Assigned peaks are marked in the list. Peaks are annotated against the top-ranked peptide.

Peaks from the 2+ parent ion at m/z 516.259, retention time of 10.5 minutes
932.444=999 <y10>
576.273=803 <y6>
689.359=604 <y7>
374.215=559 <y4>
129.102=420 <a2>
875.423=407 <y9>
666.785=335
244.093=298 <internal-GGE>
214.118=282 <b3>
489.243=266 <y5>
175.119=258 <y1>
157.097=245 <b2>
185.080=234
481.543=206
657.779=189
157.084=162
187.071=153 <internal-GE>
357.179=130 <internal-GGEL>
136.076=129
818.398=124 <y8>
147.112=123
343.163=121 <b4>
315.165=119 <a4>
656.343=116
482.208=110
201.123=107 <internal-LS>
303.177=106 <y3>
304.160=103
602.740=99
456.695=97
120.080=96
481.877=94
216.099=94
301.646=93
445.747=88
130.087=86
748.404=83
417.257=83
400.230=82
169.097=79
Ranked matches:
* VGGELSDAGAR (99%)
Modified residues: none
Monoisotopic mass: 1030.5043 Da
Matched intensity: 68%
Bond coverage: 9 of 10
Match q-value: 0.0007
Measured neutral mass: 1030.503 Da

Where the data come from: Protease used: trypsin. Acquired on Q Exactive HF with HCD.